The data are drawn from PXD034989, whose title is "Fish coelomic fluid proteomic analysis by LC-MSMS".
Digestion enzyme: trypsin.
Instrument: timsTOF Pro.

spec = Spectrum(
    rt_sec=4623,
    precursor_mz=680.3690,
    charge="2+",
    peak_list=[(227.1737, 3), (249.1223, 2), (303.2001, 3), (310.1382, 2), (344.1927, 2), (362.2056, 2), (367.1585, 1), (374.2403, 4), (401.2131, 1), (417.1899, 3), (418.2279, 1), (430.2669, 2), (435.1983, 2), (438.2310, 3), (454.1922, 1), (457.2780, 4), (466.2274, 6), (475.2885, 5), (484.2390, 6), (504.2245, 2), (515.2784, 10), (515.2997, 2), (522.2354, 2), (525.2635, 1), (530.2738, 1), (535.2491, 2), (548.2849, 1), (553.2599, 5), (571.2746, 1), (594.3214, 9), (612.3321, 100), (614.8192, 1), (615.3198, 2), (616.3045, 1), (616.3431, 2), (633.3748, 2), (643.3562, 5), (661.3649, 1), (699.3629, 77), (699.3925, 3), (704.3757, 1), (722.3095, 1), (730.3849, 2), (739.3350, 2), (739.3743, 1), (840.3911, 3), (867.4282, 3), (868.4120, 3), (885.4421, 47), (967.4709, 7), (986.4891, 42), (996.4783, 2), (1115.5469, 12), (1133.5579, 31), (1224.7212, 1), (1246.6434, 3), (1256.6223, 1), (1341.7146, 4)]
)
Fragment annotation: 303.2001 (y3 +GVK) | 418.2279 (y4 +D) | 515.2784 (y5 +P) | 612.3321 (y6 +P) | 699.3629 (y7 +S) | 885.4421 (y8 +W) | 986.4891 (y9 +T) | 1133.5579 (y10 +F) | 1246.6434 (y11 +L) | 227.1737 (b2 +LL) | 374.2403 (b3 +F) | 475.2885 (b4 +T) | 661.3649 (b5 +W) | 594.3214 (y6-H2O) | 867.4282 (y8-H2O) | 868.4120 (y8-NH3) | 1115.5469 (y10-H2O) | 614.8192 (y11-H2O 2+) | 457.2780 (b4-H2O) | 643.3562 (b5-H2O) | 730.3849 (b6-H2O) | 633.3748 (a5) | 249.1223 (int(FT)) | 310.1382 (int(PPD)) | 344.1927 (int(LFT-H2O)) | 362.2056 (int(LFT)) | 367.1585 (int(PPDG)) | 417.1899 (int(FTW-H2O)) | 435.1983 (int(FTW)) | 466.2274 (int(PPDGV)) | 522.2354 (int(FTWS)) | 548.2849 (int(LFTW)) | 615.3198 (y11-H2O 2+ M+1)
Putative peptide: LLFTWSPPDGVK
Probability: 99%
Modifications: none; Theoretical neutral mass: 1358.7234 Da; Error: +0.0 ppm; Explained intensity: 88%; Bond coverage: 9 of 11; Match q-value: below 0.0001; Order taken from the database: G10-K12